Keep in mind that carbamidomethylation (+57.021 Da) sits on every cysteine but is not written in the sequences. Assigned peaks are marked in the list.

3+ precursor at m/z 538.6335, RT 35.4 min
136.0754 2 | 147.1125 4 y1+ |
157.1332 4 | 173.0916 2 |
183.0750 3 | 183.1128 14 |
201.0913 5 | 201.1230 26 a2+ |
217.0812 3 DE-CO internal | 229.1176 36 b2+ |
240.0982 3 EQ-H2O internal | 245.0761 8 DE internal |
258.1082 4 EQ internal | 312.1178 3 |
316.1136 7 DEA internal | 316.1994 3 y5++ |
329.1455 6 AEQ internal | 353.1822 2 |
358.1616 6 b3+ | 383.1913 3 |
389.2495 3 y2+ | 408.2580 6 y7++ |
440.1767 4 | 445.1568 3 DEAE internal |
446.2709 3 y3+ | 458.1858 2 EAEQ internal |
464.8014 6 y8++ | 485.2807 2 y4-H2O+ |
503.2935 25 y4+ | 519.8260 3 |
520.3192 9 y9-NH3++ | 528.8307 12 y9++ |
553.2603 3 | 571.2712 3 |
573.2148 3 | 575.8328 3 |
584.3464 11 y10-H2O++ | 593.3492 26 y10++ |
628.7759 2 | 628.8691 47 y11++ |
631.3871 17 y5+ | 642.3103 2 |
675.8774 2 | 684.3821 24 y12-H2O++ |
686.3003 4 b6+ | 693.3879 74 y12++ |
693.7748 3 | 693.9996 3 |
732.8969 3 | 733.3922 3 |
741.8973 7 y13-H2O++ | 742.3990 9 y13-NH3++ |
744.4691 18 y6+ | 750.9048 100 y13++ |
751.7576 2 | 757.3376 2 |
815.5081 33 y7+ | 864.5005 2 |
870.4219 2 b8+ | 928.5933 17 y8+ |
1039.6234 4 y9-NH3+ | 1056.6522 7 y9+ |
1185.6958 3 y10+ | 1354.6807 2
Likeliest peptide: LDEAEQLALKGGK[GG]K - possible / LDEAEQIALKGGK[GG]K - possible
I/L variants: identical fragment masses.
Precursor neutral mass: 1612.879 Da

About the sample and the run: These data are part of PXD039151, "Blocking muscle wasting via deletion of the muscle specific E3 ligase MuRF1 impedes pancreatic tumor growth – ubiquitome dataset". Sample from Mus musculus. Sample conditions: material: tibialis anterior muscle (pooled); extract: diGly (K-ε-GG) ubiquitin remnant peptide enrichment. Protein cleavage by trypsin. Which instrument and fragmentation? Orbitrap Fusion Lumos and HCD.